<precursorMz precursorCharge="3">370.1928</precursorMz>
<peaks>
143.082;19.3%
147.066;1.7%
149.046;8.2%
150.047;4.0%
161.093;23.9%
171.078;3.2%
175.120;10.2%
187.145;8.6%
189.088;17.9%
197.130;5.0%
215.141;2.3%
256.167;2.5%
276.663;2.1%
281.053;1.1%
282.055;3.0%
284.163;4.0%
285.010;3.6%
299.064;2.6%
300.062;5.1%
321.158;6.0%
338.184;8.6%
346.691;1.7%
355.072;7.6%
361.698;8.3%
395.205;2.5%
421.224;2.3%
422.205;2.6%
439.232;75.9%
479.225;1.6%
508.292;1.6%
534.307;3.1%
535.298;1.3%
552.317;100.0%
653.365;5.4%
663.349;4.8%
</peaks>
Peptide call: VPSDSAITYR
Chance of being right: 99%
Formula: C48H77N13O17
Monoisotopic mass: 1107.5560 Da
Error: +0.5 ppm
Organism: Homo sapiens
Order not shown by the fragments: V1-P2, D4-A6
Identified fragments:
<peaks>
143.082;19.3% = ?
147.066;1.7% = ?
149.046;8.2% = ?
150.047;4.0% = ?
161.093;23.9% = ?
171.078;3.2% = ?
175.120;10.2% = y1
187.145;8.6% = IT-CO internal
189.088;17.9% = ?
197.130;5.0% = b2
215.141;2.3% = IT internal
256.167;2.5% = a3
276.663;2.1% = y4^2+
281.053;1.1% = ?
282.055;3.0% = ?
284.163;4.0% = b3
285.010;3.6% = ?
299.064;2.6% = ?
300.062;5.1% = ?
321.158;6.0% = y2-NH3
338.184;8.6% = y2
346.691;1.7% = y6-H2O^2+
355.072;7.6% = ?
361.698;8.3% = ?
395.205;2.5% = ?
421.224;2.3% = y3-H2O
422.205;2.6% = y3-NH3
439.232;75.9% = y3
479.225;1.6% = ?
508.292;1.6% = ?
534.307;3.1% = y4-H2O
535.298;1.3% = ?
552.317;100.0% = y4
653.365;5.4% = ?
663.349;4.8% = ?
</peaks>

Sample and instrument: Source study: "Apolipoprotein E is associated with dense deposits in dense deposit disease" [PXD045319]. Species: Homo sapiens. Experimental condition: material: laser-microdissected glomeruli (FFPE kidney biopsy); clinical group: dense deposit disease. Proteins were cut into peptides with trypsin.